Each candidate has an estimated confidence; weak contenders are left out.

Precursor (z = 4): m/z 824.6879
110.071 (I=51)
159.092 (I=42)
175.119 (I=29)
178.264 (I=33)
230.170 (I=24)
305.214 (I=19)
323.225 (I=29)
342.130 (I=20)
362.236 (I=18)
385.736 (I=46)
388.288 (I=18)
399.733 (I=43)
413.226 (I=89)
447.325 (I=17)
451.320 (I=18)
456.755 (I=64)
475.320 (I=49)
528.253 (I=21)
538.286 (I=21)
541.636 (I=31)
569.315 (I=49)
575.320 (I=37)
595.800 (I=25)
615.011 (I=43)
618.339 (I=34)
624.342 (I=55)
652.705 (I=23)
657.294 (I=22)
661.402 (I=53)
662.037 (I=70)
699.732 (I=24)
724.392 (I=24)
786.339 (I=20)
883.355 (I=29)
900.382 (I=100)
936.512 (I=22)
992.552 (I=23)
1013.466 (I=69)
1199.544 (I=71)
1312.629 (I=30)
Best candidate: [+304.2071]-GIWHNYDK[+304.2071]TFLIWINEEDHTR
How sure: 0.99
Formula: C140[13C]14H225N35[15N]4O41; Monoisotopic mass: 3294.7071 Da; Explained intensity: 75%; Bonds covered: 19 of 20; Protein: Creatine kinase S-type, mitochondrial (Ckmt2, Q6P8J7); Position in protein: 250-270
Peak identities:
110.07: Imm-H
159.09: Imm-W
175.12: y1
305.21: whole tag
362.24: b1
399.73: b4^2
413.23: y3
447.33: a2
456.76: b5^2
475.32: b2
528.25: y4
538.29: b6^2
541.64: b8^3
575.32: b9^3
595.80: b7^2
624.34: b10^3
657.29: y5
661.40: b3
662.04: b11^3
699.73: b12^3
786.34: y6
883.36: y7-NH3
900.38: y7
992.55: b11^2
1013.47: y8
1199.54: y9
1312.63: y10

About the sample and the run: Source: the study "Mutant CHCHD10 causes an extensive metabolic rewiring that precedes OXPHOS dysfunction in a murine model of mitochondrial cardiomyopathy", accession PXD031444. Material from Mus musculus was analysed. Experimental condition: material: heart. Digestion was done with trypsin. MS instrument: Orbitrap Fusion Lumos | fragmentation: HCD.